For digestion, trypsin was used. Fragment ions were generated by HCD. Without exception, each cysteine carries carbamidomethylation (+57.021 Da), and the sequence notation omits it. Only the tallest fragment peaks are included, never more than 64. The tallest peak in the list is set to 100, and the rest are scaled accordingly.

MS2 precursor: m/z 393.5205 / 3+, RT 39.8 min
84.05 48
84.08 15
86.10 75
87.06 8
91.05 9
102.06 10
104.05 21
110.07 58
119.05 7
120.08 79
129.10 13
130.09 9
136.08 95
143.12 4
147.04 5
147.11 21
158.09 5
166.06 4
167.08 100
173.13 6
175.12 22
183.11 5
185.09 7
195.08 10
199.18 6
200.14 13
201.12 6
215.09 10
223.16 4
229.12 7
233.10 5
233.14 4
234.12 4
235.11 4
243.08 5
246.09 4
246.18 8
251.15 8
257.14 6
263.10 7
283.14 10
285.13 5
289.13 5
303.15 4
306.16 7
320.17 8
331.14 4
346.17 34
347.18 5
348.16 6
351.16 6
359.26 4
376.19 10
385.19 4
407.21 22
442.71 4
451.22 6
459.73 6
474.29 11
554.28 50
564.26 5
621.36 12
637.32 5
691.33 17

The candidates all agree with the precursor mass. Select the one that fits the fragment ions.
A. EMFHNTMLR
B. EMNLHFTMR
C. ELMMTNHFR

Pick B, EMNLHFTMR. Ion types: b and y; matched: 2 for A, 7 for B and 1 for C.

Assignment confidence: 0.99
Fragment matches: immonium F (120.08), immonium L/I (86.10), immonium H (110.07), y4 (554.28), immonium E-H2O (84.05), y5 2+ (346.17), y3 (407.21), y1 (175.12), immonium M (104.05), y5 (691.33), a1 (102.06), immonium N (87.06), int. LH (251.15), y2 (306.16), y7 2+ (459.73), int. HF-CO (257.14), y1-NH3 (158.09), a2 (233.10), int. HF (285.13), b2-H2O (243.08), y2-NH3 (289.13), int. LH-CO (223.16), int. MN (246.09)